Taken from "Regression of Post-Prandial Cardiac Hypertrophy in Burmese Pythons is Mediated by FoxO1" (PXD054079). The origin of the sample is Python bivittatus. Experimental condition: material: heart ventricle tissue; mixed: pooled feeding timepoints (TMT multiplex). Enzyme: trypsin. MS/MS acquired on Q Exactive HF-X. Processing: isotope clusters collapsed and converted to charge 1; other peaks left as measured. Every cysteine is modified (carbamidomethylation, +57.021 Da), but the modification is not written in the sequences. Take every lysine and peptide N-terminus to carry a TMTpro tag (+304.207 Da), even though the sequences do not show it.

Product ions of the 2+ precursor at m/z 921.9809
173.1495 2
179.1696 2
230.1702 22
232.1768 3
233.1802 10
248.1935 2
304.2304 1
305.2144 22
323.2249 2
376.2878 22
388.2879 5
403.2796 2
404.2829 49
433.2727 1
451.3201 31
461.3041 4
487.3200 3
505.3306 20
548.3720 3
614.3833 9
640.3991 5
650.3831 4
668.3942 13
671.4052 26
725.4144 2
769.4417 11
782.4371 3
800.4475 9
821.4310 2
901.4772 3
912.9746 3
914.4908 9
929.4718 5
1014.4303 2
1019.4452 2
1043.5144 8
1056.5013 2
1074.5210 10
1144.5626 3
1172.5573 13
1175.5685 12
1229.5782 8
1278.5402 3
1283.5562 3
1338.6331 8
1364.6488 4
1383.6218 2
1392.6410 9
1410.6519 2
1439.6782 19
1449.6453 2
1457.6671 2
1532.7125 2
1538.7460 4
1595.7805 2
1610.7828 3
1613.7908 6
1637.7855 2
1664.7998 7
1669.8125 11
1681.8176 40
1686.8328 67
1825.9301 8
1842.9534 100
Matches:
1. VTYTCNEGYK, 99%
Chemical formula: C69[13C]14H129N15[15N]4O25S | Cleavages seen: 9 of 9 | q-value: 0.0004 | Organism: Python bivittatus | Order not shown by the fragments: none
Marked peaks:
451.3201  y1
614.3833  y2
671.4052  y3
800.4475  y4
914.4908  y5
1074.5210  y6
1175.5685  y7
1338.6331  y8
1439.6782  y9
404.2829  b1
505.3306  b2
668.3942  b3
769.4417  b4
929.4718  b5
1043.5144  b6
1172.5573  b7
1229.5782  b8
1392.6410  b9
782.4371  y4-H2O
1056.5013  y6-H2O
487.3200  b2-H2O
650.3831  b3-H2O
376.2878  a1
640.3991  a3
901.4772  a5
1144.5626  a7
1364.6488  a9
912.9746  precursor-H2O++
1842.9534  precursor
305.2144  cleaved tag